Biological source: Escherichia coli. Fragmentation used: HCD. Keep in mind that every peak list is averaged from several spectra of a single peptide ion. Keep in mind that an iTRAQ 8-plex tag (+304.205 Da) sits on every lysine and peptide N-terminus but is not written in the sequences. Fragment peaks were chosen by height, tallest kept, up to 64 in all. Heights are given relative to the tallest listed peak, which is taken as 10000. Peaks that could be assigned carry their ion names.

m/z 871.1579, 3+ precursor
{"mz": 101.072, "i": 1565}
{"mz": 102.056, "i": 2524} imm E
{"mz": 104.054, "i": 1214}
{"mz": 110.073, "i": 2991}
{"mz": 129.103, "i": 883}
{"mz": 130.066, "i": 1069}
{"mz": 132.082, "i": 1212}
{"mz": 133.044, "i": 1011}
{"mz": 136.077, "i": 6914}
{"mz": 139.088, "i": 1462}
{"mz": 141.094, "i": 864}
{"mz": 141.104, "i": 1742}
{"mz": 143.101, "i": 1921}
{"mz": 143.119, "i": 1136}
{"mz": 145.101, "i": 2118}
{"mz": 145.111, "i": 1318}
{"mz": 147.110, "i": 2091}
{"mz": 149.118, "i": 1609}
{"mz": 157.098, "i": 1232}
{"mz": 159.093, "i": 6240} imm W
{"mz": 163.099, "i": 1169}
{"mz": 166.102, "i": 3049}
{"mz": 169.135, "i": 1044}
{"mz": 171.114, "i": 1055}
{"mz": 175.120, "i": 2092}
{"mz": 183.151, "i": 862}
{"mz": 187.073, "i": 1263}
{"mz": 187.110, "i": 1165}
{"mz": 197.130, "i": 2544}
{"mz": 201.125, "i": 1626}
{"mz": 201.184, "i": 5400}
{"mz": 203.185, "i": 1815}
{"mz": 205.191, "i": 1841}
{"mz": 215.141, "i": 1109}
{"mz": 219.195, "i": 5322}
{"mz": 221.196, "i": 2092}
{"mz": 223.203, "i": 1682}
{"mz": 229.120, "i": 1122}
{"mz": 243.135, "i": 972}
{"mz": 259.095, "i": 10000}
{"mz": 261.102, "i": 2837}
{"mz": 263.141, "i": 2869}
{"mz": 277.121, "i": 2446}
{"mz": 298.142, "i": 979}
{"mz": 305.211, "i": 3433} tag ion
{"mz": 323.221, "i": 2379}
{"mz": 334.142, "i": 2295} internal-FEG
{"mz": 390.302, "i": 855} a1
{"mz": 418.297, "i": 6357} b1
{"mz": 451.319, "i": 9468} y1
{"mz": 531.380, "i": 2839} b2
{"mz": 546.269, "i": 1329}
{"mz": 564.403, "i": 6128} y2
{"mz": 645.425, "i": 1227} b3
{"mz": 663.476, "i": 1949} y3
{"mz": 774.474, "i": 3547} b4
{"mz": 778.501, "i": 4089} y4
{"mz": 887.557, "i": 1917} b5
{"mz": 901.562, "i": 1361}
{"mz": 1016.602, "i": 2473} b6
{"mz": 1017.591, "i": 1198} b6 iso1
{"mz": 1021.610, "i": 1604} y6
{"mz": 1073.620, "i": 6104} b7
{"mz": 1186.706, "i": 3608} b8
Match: IINELEGIFEGAGWN(deam)VIK, probability 0.99
Theoretical neutral mass: 2610.4519 Da | Bond coverage: 13 of 17 | Source protein: Pyruvate dehydrogenase E1 component (aceE, P0AFG8) | Position in protein: 275-292 | Protein's organism: Escherichia coli | Order taken from the database: F9-A12, G13-W14